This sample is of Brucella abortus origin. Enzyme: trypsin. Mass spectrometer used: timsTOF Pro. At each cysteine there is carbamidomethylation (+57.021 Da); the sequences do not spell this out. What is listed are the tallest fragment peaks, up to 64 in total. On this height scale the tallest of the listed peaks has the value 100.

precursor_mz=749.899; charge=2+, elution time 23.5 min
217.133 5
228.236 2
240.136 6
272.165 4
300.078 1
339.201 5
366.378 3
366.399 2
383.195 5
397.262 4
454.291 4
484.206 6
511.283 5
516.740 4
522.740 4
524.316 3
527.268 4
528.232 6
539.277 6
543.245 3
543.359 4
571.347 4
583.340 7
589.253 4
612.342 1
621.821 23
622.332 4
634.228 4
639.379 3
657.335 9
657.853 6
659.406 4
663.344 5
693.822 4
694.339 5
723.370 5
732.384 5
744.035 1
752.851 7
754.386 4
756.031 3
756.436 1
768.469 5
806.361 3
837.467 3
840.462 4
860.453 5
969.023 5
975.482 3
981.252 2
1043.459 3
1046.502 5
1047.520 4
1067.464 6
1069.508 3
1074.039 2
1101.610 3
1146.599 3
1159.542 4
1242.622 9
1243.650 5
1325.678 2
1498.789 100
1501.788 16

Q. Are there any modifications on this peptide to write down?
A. No, nothing to report.

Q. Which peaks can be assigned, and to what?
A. y5 at 543.359 | y8 +DSD at 860.453 | y9 +D at 975.482 | y10 +A at 1046.502 | y12 +PV at 1242.622 | y12++ at 621.821 | y13++ +A at 657.335 | b6 at 524.316 | b8 +DD at 754.386 | b11 +SDI at 1069.508 | b3-NH3 at 240.136 | parent at 1498.789

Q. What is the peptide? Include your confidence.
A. GKAPVADDSDIAAIR, 99%

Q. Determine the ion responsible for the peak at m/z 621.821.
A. At m/z 621.821: y12++, corresponding to the last 12 residues (PVADDSDIAAIR), charge 2+.